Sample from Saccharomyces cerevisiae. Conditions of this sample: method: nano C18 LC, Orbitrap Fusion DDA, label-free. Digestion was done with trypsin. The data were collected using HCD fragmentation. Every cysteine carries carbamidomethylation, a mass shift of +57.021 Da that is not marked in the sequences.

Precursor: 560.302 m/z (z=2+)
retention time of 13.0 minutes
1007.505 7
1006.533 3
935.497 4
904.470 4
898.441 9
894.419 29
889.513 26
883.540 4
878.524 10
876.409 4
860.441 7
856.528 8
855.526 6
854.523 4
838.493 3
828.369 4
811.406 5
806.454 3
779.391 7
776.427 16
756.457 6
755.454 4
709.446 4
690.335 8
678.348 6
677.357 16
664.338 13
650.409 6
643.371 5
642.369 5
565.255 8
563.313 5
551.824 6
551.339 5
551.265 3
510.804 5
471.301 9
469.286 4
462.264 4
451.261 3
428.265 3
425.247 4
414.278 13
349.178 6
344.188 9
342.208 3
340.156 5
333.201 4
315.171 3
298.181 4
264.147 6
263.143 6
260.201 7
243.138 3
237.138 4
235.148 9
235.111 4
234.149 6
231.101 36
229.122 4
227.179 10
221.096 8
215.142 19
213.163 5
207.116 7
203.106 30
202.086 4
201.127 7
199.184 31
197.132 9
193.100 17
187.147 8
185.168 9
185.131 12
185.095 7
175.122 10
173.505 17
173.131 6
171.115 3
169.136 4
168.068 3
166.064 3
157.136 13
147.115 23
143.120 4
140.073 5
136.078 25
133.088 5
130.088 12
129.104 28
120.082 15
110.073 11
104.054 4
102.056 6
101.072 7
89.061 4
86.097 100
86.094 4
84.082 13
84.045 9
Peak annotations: 84.045 = Imm-E-H2O, 84.082 = Imm-K-NH3, 86.097 = Imm-L/I, 102.056 = Imm-E, 129.104 = y1-H2O, 130.088 = y1-NH3, 147.115 = y1, 203.106 = a2, 231.101 = b2, 315.171 = internal VNT, 342.208 = internal ELV, 344.188 = b3, 349.178 = y3, 425.247 = b4-H2O, 462.264 = y4, 563.313 = y5, 677.357 = y6, 776.427 = y7, 889.513 = y8
Top candidate: TELVNTLSDK
P(correct): 99%
Other possibilities: none
Mods: none; Molecular formula: C47H82N12O19; Calculated mass: 1118.5819 Da; Protein match: Phosphorelay intermediate protein YPD1 (YPD1, Q07688)